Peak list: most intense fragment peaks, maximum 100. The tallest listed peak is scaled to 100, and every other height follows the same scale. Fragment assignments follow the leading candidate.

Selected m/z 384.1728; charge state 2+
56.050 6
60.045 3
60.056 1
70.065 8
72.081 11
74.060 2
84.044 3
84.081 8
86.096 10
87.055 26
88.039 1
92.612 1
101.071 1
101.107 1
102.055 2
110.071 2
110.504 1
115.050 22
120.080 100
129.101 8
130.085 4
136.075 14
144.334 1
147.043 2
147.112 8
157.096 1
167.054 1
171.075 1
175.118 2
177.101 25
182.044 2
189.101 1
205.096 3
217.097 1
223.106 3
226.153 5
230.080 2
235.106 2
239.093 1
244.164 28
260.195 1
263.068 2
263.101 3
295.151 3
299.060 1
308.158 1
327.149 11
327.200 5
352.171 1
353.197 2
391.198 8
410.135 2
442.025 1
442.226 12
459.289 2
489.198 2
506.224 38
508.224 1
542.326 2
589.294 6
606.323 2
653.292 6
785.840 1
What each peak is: 147.112 (y1), 244.164 (y2), 391.198 (y3), 506.224 (y4), 653.292 (y5), 327.149 (y5(2+)), 115.050 (b2), 129.101 (y1-H2O), 130.085 (y1-NH3), 226.153 (y2-H2O), 327.200 (y3-CH4SO), 442.226 (y4-CH4SO), 489.198 (y4-NH3), 589.294 (y5-CH4SO), 295.151 (y5-CH4SO(2+)), 87.055 (a2), 352.171 (p-CH4SO(2+)), 177.101 (int(GF-CO)), 205.096 (int(GF)), 235.106 (int(FD-CO)), 263.068 (int(DM[Oxidation])), 263.101 (int(FD)), 410.135 (int(FDM[Oxidation])), 70.065 (immonium P), 84.081 (immonium K-NH3), 88.039 (immonium D), 101.107 (immonium K), 120.080 (immonium F)
Proposed peptides:
  GGFDM[Oxidation]PK	0.99
Molecular formula: C33H50N8O11S | Monoisotopic mass: 766.3320 Da | Backbone bonds with an ion: 5 of 6 | Source protein: AHNAK nucleoprotein (AHNAK, A0A671VWS5) | Position in protein: 2810-2816 | Organism: Sparus aurata | Residues the ladder does not order: none

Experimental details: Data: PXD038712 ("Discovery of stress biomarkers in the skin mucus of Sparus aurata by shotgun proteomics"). organism=Sparus aurata. The sample: material: skin mucus; treatment: hypoxia. The proteins were cleaved with trypsin. Instrument of acquisition: Q Exactive.